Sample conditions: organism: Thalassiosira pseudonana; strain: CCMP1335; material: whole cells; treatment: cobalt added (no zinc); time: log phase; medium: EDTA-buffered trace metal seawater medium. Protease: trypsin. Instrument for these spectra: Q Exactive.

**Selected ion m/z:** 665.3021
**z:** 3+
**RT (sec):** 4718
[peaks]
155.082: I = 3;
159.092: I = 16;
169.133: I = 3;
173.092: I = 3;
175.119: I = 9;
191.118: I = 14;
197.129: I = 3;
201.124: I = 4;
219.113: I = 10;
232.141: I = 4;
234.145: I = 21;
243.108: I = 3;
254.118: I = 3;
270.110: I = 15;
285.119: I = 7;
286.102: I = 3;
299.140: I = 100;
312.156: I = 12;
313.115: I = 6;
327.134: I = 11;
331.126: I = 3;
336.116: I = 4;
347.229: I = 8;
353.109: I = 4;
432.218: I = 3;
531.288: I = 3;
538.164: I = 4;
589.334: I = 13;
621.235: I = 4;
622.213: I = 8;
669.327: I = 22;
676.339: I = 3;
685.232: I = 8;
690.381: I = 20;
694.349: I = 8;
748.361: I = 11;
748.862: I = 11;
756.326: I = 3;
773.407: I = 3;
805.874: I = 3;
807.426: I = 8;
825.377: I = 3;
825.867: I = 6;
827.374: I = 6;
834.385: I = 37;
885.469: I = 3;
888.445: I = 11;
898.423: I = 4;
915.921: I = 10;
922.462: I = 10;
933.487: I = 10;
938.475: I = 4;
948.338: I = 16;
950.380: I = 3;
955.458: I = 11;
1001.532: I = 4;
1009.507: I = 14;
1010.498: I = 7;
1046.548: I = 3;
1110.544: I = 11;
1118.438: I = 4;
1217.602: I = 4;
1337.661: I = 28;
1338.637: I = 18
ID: YYGDGTPGDIGWTGGQLSK, carrying a sodium ion in place of a proton (+21.982 Da) at an undetermined site (prob. 90%)
Protein: Fucoxanthin chl a/c light-harvesting protein (Lhcr3, B8C2K6)
Protein positions: 137-155
Explained peaks: 299.140 a2, 834.385 y17++, 1337.661 y13, 669.327 y13++, 234.145 y2, 690.381 y7, 948.338 b9, 159.092 W immonium, 589.334 y6, 327.134 b2, 748.862 y15++ 13C, 748.361 y15++, 933.487 y9, 915.921 y18++, 347.229 y3, 825.867 y17-NH3++, 1118.438 b11, 201.124 int. LS, 336.116 int. YGD, 805.874 y16++, 825.377 y17-H2O++, 1046.548 y10, 155.082 int. PG, 331.126 int. GDGT, 243.108 int. GGQ